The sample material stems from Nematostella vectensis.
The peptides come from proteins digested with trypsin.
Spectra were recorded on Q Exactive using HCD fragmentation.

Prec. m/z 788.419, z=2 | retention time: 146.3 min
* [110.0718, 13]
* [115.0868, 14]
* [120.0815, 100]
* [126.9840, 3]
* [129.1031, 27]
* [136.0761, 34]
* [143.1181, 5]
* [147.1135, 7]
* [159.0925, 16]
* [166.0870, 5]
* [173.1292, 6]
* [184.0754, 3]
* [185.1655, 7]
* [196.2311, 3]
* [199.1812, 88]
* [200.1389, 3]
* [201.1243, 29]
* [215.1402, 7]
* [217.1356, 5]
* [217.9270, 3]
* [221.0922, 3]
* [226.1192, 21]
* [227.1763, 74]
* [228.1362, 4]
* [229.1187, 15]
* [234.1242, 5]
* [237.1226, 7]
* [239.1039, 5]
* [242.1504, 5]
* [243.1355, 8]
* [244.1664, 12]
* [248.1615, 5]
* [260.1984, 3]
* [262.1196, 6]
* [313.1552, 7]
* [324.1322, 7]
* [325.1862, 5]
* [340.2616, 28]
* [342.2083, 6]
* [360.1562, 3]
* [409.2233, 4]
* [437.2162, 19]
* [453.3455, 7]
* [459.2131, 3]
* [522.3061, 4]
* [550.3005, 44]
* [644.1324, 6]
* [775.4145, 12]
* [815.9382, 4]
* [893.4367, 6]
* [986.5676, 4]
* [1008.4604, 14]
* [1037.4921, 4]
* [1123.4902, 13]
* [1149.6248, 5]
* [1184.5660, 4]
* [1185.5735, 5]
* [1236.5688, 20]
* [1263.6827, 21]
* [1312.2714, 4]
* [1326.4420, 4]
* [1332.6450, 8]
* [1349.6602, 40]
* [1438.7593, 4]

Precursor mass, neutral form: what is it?
1574.823 Da, from (m/z − 1.00728) × 2.

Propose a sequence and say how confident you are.
IILLDDRFYNFF - 99%

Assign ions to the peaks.
y1 166.0870
y2 313.1552
y6 893.4367
y7 1008.4604
y8 1123.4902
y9 1236.5688
y10 1349.6602
b2 227.1763
b3 340.2616
b4 453.3455
b8 986.5676
b9 1149.6248
b10 1263.6827
y10-NH3 1332.6450
a2 199.1812
internal LD-CO 201.1243
internal LD 229.1187
internal NF-CO 234.1242
internal NF 262.1196
immonium F 120.0815
immonium Y 136.0761

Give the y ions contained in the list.
y1, y2, y6, y7, y8, y9 and y10.